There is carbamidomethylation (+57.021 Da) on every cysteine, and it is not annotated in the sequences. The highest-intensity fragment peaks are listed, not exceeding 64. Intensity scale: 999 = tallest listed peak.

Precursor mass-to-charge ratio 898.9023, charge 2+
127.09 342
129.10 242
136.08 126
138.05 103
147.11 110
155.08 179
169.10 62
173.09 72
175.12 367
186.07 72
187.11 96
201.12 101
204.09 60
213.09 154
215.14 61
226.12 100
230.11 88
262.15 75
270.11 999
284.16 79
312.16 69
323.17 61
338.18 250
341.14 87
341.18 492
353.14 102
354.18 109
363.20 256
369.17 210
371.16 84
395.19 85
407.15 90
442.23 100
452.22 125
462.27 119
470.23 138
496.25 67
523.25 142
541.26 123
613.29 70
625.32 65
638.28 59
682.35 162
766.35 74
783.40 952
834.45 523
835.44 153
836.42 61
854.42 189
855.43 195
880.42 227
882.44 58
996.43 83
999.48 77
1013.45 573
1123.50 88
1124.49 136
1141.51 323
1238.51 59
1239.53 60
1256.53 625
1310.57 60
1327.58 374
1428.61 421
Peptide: GPDVTADQN[Deamidated]DTGYVTSR (95%)
Mods: deamidation on N9; Calculated monoisotopic mass: 1795.7861 Da; Intensity explained: 71%; Bond coverage: 14 of 16; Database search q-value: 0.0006; Neutral mass: 1795.790 Da; Order taken from the database: G1-P2, N9-D10
Identified fragments: 127.09 a2, 136.08 imm(Y), 155.08 b2, 173.09 internal TA, 175.12 y1, 201.12 internal VT, 213.09 internal PD, 262.15 y2, 270.11 b3, 312.16 internal PDV, 341.18 a4, 363.20 y3, 369.17 b4, 442.23 a5, 452.22 b5-H2O, 462.27 y4, 470.23 b5, 523.25 b6-H2O, 541.26 b6, 625.32 y5, 638.28 b7-H2O, 682.35 y6, 766.35 b8-H2O, 783.40 y7, 880.42 y8-H2O, 996.43 y9-NH3, 1013.45 y9, 1123.50 y10-H2O, 1124.49 y10-NH3, 1141.51 y10, 1238.51 y11-H2O, 1256.53 y11, 1327.58 y12, 1428.61 y13

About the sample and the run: Proteins were subjected to digestion with trypsin. Tandem mass spectra were obtained on Q Exactive Plus by means of HCD fragmentation.